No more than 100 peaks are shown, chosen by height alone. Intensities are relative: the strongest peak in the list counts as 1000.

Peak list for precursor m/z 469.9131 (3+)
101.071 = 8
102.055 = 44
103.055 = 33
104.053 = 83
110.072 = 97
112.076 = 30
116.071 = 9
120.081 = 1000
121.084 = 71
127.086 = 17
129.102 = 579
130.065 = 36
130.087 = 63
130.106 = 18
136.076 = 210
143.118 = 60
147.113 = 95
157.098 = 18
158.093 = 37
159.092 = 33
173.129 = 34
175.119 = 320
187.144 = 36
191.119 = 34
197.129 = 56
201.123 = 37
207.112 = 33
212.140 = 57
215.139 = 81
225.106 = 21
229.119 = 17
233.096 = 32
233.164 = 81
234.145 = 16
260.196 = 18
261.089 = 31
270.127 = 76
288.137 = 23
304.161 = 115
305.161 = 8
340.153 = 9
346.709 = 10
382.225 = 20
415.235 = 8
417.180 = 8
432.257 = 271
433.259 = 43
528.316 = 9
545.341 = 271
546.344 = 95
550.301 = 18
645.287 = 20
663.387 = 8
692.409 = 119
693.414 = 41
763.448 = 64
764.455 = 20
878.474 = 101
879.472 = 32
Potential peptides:
1. [Formyl]-KMELDAFLKER, 0.65
2. K[Formyl]MELDAFLKER, 0.10
Peaks accounted for for the first candidate: 102.055 imm E | 104.053 imm M | 120.081 imm F | 121.084 imm F+i | 129.102 a1 | 130.106 a1+i | 157.098 b1 | 158.093 y1-NH3 | 175.119 y1 | 201.123 int(LD-CO) | 229.119 int(LD) | 233.096 int(ME-CO) | 261.089 int(ME) | 270.127 b2-H2O | 288.137 b2 | 304.161 y2 | 346.709 y5^2 | 382.225 y6^2 | 417.180 b3 | 432.257 y3 | 433.259 y3+i | 528.316 y4-NH3 | 545.341 y4 | 546.344 y4+i | 645.287 b5 | 692.409 y5 | 693.414 y5+i | 763.448 y6 | 764.455 y6+i | 878.474 y7 | 879.472 y7+i

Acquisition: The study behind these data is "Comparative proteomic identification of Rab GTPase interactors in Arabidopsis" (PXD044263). Sample from Arabidopsis thaliana. Sample details: strain: Col-0; material: roots; treatment: naphthyl acetic acid; dose: 5 µM; time: 3 days after treatment (17 days growth); medium: 0.3x Murashige and Skoog, 1% sucrose, liquid; extract: anti-GFP co-immunoprecipitation of crosslinked microsomes. Peptides were produced with trypsin as the protease. Data were collected on Q Exactive.